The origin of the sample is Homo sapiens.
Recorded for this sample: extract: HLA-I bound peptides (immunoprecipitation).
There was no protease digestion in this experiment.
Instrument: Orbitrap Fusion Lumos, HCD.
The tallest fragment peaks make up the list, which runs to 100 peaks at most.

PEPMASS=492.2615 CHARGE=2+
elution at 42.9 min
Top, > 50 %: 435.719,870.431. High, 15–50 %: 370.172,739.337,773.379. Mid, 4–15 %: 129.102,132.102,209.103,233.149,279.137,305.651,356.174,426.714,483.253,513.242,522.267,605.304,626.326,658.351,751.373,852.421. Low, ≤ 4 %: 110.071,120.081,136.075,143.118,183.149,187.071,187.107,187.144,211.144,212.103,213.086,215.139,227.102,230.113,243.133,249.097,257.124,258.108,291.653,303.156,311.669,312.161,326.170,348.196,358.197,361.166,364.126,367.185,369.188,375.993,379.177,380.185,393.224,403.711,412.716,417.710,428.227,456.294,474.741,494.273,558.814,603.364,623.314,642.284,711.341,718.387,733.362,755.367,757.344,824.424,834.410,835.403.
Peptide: IPDRSGPEL (99%)
PTMs: none
Formula: C42H70N12O15
Monoisotopic mass: 982.5084 Da
Precursor mass error: +0.1 ppm
Protein: Mineralization regulator ANKH (ANKH, Q9HCJ1)
Observed mass: 982.508 Da
Order taken from the database: R4-G6, P7-E8
Peak identities:
132.102 → y1
358.197 → y3
658.351 → y6
773.379 → y7
870.431 → y8
435.719 → y8 2+
211.144 → b2
326.170 → b3
626.326 → b6
852.421 → b8
426.714 → b8 2+
243.133 → y2-H2O
755.367 → y7-H2O
834.410 → b8-H2O
417.710 → b8-H2O 2+
183.149 → a2
824.424 → a8
483.253 → p-H2O 2+
213.086 → internal PD
227.102 → internal PE
369.188 → internal PDR
513.242 → internal PDRSG